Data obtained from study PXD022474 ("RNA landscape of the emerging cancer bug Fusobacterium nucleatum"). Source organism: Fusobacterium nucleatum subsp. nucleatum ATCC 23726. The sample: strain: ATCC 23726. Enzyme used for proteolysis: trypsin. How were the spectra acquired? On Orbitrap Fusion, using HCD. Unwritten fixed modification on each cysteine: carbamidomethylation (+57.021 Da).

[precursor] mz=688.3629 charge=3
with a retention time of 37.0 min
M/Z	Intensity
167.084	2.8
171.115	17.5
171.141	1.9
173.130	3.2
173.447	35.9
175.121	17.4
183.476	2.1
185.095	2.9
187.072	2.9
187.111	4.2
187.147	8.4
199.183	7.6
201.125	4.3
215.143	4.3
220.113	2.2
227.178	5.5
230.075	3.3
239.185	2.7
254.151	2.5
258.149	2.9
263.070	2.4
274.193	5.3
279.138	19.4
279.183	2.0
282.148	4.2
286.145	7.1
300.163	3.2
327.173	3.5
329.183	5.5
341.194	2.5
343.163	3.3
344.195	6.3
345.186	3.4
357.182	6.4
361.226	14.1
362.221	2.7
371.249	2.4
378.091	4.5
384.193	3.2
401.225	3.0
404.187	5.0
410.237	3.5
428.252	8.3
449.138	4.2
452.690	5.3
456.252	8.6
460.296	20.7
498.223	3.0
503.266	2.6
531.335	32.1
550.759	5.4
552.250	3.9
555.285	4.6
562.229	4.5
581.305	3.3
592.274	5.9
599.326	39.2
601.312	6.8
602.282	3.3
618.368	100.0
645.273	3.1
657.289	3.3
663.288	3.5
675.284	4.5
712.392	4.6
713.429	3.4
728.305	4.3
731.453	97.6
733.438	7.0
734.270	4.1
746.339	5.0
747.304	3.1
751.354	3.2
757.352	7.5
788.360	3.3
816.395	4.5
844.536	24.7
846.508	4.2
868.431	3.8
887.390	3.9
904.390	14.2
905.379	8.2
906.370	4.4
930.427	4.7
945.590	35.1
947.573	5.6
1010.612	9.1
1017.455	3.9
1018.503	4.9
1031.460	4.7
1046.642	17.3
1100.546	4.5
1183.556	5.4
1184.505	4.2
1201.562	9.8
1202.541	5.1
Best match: VAN(+0.98)GIADDM(+15.99)LTTIISAVSVR - 0.90; else VAN(+0.98)GIADDM(+15.99)LTTILSAVSVR - 0.05
Calculated mass: 2062.0616 Da | Precursor mass error: +2.5 ppm | Explained intensity: 59% | Bonds covered: 16 of 19 | Precursor neutral mass: 2062.067 Da | Residues the ladder does not order: V1-A2, A6-D8
What each peak is (best match):
175.121,y1
274.193,y2
361.226,y3
460.296,y4
531.335,y5
618.368,y6
731.453,y7
844.536,y8
945.590,y9
1046.642,y10
171.115,b2
286.145,b3
343.163,b4
456.252,b5
757.352,b8
904.390,b9
344.195,y3-NH3
1201.562,b12-H2O
1202.541,b12-NH3
258.149,a3
173.130,internal IS-CO
187.111,internal VS
187.147,internal LT-CO
199.183,internal II-CO
201.125,internal IS
215.143,internal LT
227.178,internal II
300.163,internal IAD
357.182,internal AN(+0.98)GI
449.138,internal ADDM(+15.99)